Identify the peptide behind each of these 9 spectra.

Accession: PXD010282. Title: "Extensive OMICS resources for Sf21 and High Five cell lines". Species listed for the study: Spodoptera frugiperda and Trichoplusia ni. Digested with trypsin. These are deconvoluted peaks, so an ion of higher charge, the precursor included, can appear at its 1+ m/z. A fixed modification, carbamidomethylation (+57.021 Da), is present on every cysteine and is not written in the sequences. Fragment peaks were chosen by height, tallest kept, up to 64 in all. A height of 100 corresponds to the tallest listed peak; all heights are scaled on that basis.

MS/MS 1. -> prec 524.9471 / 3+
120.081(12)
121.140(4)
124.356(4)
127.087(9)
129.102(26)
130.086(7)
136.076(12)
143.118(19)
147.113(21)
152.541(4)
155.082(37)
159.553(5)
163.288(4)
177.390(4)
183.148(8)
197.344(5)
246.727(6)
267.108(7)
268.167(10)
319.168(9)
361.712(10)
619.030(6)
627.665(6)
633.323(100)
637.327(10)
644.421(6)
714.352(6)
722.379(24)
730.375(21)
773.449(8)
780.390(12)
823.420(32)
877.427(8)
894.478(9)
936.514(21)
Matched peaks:
147.113 y1 +K
722.379 y6
823.420 y7 +T
936.514 y8 +L
730.375 y12 2+
637.327 b5
319.168 b5 2+
129.102 y1-H2O
130.086 y1-NH3
633.323 y5-H2O
267.108 int(EH)
120.081 imm(F)
Proposed sequence: IKEHELTAEDLFK
Match probability: 0.90
Not ruled out: none
Modifications: none
Chemical formula: C71H113N17O23
Bonds covered: 5 of 12
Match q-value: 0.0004

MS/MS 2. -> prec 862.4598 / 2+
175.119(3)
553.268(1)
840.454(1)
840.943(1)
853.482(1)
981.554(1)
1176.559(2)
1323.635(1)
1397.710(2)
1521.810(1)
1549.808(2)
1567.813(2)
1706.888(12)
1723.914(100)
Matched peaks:
175.119 y1 +R
981.554 y8
1567.813 y14
553.268 b10 2+
1176.559 b11 +A
1323.635 b12 +F
1549.808 b14 +LL
1521.810 a14
1723.914 prec
Proposed sequence: RGGLTEEQYAAFLLR
Match probability: 0.90
Not ruled out: none
Modifications: none
Chemical formula: C77H122N22O23
Bonds covered: 6 of 14
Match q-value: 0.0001

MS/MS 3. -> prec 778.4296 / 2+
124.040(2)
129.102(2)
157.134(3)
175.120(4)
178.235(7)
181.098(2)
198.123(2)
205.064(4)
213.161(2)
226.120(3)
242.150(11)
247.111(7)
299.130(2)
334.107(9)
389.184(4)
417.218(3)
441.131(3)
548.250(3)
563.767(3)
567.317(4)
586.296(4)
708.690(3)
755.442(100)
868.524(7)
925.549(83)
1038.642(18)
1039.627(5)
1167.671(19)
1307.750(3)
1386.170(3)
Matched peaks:
175.120 y1 +R
755.442 y7
868.524 y8 +L
925.549 y9 +G
1038.642 y10 +L
1167.671 y11 +E
242.150 b3 +ALG
389.184 b4 +M[Oxidation]
567.317 b6-CH4SO
157.134 a2
205.064 int(GM[Oxidation])
213.161 int(LV)
334.107 int(GM[Oxidation]E)
Proposed sequence: ALGM[Oxidation]ELGLPAALVER
Match probability: 0.99
Not ruled out: none
Modifications: oxidation on M4
Chemical formula: C68H118N18O21S
Bonds covered: 7 of 14
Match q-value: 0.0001

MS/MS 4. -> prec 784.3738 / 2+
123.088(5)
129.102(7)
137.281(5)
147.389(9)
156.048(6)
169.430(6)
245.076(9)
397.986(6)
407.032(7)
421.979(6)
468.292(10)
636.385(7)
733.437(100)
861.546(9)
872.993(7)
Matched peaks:
468.292 y4
636.385 y6 +PA
733.437 y7 +P
861.546 y8 +K
245.076 int(DE)
Proposed sequence: [Acetyl]-MSSDEDKPPAPPVR
Match probability: 0.90
Not ruled out: none
Modifications: acetylation on the N-terminus
Chemical formula: C66H106N18O24S
Bonds covered: 4 of 13
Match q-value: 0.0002

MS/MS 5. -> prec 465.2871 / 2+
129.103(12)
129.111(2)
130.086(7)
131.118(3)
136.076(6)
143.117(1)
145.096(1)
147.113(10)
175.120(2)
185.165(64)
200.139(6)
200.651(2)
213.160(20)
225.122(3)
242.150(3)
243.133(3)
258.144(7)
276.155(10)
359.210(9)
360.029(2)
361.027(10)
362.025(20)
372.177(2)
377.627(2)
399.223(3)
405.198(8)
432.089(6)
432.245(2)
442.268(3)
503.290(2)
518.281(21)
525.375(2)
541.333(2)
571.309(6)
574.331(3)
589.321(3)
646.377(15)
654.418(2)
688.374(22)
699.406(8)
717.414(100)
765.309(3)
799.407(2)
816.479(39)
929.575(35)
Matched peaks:
147.113 y1 +K
276.155 y2 +E
405.198 y3 +E
518.281 y4 +L
646.377 y5 +K
717.414 y6 +A
359.210 y6 2+
816.479 y7 +V
213.160 b2 +LV
525.375 b5 +AKL
654.418 b6 +E
129.103 y1-H2O
130.086 y1-NH3
258.144 y2-H2O
699.406 y6-H2O
185.165 a2
200.139 int(AK)
225.122 int(LE-H2O)
243.133 int(LE)
372.177 int(LEE)
442.268 int(AKLE)
Proposed sequence: LVAKLEEK
Match probability: 0.99
Not ruled out: none
Modifications: none
Chemical formula: C42H76N10O13
Bonds covered: 7 of 7
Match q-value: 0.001

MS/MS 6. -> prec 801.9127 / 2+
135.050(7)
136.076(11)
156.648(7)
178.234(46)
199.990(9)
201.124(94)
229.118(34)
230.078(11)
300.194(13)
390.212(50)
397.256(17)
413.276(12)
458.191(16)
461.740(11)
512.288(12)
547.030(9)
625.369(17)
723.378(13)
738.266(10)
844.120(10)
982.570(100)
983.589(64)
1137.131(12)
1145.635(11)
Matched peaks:
397.256 y3 +HIK
512.288 y4 +D
625.369 y5 +L
982.570 y8 +PFI
1145.635 y9 +Y
229.118 b2 +DI
458.191 b4 +ND
201.124 a2
230.078 int(ND)
723.378 int(PFILDH)
136.076 imm(Y)
Proposed sequence: DINDYPFILDHIK
Match probability: 0.99
Not ruled out: none
Modifications: none
Chemical formula: C75H111N17O22
Bonds covered: 6 of 12
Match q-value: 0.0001

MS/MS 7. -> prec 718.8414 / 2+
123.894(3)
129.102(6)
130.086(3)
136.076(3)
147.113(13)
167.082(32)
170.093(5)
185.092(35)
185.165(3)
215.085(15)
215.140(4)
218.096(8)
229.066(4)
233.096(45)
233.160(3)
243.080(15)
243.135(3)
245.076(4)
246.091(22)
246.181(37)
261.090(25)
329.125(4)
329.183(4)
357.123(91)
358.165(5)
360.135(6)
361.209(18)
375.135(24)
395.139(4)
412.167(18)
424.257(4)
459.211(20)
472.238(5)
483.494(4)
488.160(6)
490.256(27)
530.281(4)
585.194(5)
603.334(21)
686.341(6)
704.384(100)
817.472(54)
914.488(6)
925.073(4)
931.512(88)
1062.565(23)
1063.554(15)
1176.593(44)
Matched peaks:
147.113 y1 +K
246.181 y2 +V
361.209 y3 +D
490.256 y4 +E
603.334 y5 +L
704.384 y6 +T
817.472 y7 +I
931.512 y8 +N
1062.565 y9 +M
1176.593 y10 +N
261.090 b2 +EM
375.135 b3 +N
129.102 y1-H2O
130.086 y1-NH3
472.238 y4-H2O
914.488 y8-NH3
243.080 b2-H2O
357.123 b3-H2O
488.160 b4-H2O
233.096 a2
215.140 int(IT)
218.096 int(MN-CO)
243.135 int(LE)
245.076 int(ED)
246.091 int(MN)
329.183 int(NIT)
358.165 int(LED)
360.135 int(NMN)
459.211 int(TLED)
Proposed sequence: EMNMNITLEDVK
Match probability: 0.99
Not ruled out: none
Modifications: none
Chemical formula: C59H101N15O22S2
Bonds covered: 10 of 11
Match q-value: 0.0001

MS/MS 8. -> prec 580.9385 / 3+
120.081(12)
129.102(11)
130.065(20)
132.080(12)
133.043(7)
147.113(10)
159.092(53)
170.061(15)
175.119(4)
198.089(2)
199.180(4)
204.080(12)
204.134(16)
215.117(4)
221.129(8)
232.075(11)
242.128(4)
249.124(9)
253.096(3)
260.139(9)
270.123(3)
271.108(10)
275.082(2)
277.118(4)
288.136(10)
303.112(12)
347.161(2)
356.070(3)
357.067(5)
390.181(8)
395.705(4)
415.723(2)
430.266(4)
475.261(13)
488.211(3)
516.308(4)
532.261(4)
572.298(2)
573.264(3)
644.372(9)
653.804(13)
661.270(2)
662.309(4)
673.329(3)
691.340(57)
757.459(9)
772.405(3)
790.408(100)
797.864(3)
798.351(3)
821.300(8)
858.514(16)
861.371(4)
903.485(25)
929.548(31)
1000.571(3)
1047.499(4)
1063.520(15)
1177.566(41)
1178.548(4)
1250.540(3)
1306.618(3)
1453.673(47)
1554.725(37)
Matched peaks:
147.113 y1 +K
204.134 y2 +G
475.261 y4 +RD
691.340 y6 +TD
790.408 y7 +V
395.705 y7 2+
903.485 y8 +I
1063.520 y9 +C
532.261 y9 2+
1177.566 y10 +N
1306.618 y11 +E
653.804 y11 2+
1453.673 y12 +F
1554.725 y13 +T
288.136 b2 +WT
797.864 b13 2+
129.102 y1-H2O
573.264 y5-NH3
673.329 y6-H2O
772.405 y7-H2O
270.123 b2-H2O
661.270 b5-NH3
821.300 b6-NH3
260.139 a2
221.129 int(TF-CO)
249.124 int(TF)
275.082 int(NC)
277.118 int(FE)
488.211 int(TDRD)
120.081 imm(F)
133.043 imm(C(cam))
159.092 imm(W)
Proposed sequence: WTFENCIVTDRDGK
Match probability: 0.99
Not ruled out: none
Modifications: only the fixed ones
Chemical formula: C75H113N21O25S
Bonds covered: 11 of 13
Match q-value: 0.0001

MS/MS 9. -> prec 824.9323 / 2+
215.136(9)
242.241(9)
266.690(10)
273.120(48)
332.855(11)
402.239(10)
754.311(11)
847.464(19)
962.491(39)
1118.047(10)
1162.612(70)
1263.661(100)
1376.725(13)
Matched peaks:
847.464 y7
962.491 y8 +D
1162.612 y10 +SL
1263.661 y11 +T
1376.725 y12 +I
273.120 b3 +SGQ
215.136 int(IT)
Proposed sequence: SGQITSLDELTVVMR
Match probability: 0.90
Not ruled out: none
Modifications: none
Chemical formula: C69H121N19O25S
Bonds covered: 5 of 14
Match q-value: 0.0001